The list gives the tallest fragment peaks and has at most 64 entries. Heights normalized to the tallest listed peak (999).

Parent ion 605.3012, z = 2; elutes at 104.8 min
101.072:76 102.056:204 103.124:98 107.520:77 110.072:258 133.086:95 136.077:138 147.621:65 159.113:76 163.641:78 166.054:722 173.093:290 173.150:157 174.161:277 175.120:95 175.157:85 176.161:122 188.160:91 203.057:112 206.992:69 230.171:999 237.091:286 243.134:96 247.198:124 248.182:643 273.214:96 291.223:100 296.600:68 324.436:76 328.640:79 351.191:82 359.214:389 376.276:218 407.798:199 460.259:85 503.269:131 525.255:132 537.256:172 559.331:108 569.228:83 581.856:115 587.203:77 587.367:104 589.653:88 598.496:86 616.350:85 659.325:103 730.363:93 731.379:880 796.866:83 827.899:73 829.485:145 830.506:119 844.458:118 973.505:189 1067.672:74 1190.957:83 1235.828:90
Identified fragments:
166.054 y1
237.091 y2
359.214 b1
460.259 b2
559.331 b3
616.350 b4
731.379 b5
844.458 b6
973.505 b7
173.093 y2-CH4SO
102.056 immonium E
230.171 cleaved tag
Match: [+229.1629]-ETVGDLEAM[+15.9949]
Reliability: 0.99
Runners-up: none found
Calculated mass: 1208.5798 Da | Mass error: +6.7 ppm | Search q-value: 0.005 | From protein: Dynactin subunit 1 (DCTN1, Q14203) | Position in protein: 459-467 | Taxon: Homo sapiens | Measured neutral mass: 1208.588 Da | Peptide ends: one end was not made by the enzyme

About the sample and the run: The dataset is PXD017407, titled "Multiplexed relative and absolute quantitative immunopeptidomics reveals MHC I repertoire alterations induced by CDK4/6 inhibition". The sample derives from Homo sapiens. Conditions of this sample: strain: SK-MEL-28; material: cultured cells; extract: MHC class I immunoprecipitated peptides. Proteolysis was carried out with trypsin. Fragmentation: HCD; instrument: Q Exactive HF.